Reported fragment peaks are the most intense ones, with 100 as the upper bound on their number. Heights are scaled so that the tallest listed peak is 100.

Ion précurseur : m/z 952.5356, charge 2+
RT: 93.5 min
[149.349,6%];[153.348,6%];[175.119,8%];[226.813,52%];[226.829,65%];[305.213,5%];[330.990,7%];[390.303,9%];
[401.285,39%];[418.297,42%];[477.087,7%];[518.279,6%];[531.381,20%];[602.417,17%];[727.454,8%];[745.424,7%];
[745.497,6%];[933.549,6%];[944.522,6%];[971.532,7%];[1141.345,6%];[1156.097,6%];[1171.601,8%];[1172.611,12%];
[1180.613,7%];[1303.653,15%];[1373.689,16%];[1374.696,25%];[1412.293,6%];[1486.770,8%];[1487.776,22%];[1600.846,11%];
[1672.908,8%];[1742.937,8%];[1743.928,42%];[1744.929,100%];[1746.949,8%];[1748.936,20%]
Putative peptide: [TMTpro]-LIAMAENMPIDILR
Posterior probability: 99%
Modified residues: a TMTpro tag on the N-terminus
Molecular formula: C78[13C]7H147N19[15N]2O23S2
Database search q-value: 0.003
Neutral mass: 1903.057 Da
Order not shown by the fragments: A5-E6, N7-D11
Interpreted peaks:
b(1)	418.297
y(3)	401.285
y(12) isotope	1374.696
b(2)	531.381
b(3)	602.417
y(12)	1373.689
a(1)	390.303
y(13)	1486.770
y(10)	1171.601
y(1)	175.119
y(8)	971.532
tag ion	305.213

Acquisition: Protein digestion was performed with trypsin. The instrument was Orbitrap Fusion Lumos.